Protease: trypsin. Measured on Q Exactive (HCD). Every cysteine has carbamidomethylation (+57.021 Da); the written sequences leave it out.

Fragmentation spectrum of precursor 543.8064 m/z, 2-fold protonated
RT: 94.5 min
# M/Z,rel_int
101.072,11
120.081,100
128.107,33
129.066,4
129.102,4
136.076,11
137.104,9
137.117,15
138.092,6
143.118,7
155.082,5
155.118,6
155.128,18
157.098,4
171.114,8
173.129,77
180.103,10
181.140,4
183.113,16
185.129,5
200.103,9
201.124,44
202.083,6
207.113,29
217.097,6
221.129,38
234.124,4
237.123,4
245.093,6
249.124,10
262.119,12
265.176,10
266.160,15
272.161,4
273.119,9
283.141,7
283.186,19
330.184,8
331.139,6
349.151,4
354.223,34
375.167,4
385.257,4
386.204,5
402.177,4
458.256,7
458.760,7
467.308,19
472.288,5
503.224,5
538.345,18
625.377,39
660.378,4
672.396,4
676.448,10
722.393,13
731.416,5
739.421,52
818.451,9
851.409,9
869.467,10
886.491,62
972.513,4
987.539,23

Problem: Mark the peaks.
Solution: 155.128 (y1); 283.186 (y2); 354.223 (y3); 467.308 (y4); 538.345 (y5); 625.377 (y6); 739.421 (y7); 886.491 (y8); 987.539 (y9); 201.124 (b2); 137.117 (y1-H2O); 265.176 (y2-H2O); 266.160 (y2-NH3); 722.393 (y7-NH3); 869.467 (y8-NH3); 183.113 (b2-H2O); 330.184 (b3-H2O); 173.129 (a2); 185.129 (internal AL); 200.103 (internal AQ); 202.083 (internal NS); 221.129 (internal TF-CO); 234.124 (internal FN-CO); 249.124 (internal TF); 262.119 (internal FN); 272.161 (internal SAL); 273.119 (internal NSA); 331.139 (internal FNS-H2O); 349.151 (internal FNS); 386.204 (internal NSAL); 101.072 (imm Q); 120.081 (imm F)

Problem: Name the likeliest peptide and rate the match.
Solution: VTFNSALAQK(+8.01), 99%